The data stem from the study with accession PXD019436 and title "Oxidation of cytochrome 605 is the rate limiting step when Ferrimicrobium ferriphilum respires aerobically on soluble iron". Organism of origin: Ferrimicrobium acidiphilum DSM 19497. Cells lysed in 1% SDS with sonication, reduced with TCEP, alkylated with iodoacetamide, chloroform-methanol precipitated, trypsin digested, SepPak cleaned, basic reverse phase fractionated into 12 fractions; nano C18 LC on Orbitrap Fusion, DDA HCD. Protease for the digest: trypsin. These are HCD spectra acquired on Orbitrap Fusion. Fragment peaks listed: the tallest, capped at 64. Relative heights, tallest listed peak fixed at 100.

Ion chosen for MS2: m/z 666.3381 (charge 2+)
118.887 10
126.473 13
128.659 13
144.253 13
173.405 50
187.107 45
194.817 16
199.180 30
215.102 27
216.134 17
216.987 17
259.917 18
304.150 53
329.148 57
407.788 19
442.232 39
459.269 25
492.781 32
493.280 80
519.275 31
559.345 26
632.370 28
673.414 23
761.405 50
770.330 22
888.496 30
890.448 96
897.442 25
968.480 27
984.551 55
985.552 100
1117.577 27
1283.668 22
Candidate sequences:
* DVNIEEISKPTS | almost certain
Modifications: none
Elemental formula: C56H94N14O23
Monoisotopic mass: 1330.6616 Da
Mass error: +0.0 ppm
Intensity explained: 40%
Protein match: Protein often found in actinomycetes clustered with signal peptidase and/or RNaseHII (FEAC_07580, A0A0D8FWM6)
Labelled peaks: 187.107 = a2 | 215.102 = b2 | 304.150 = y3 | 329.148 = b3 | 442.232 = b4 | 519.275 = y5 | 632.370 = y6 | 761.405 = y7 | 890.448 = y8 | 1117.577 = y10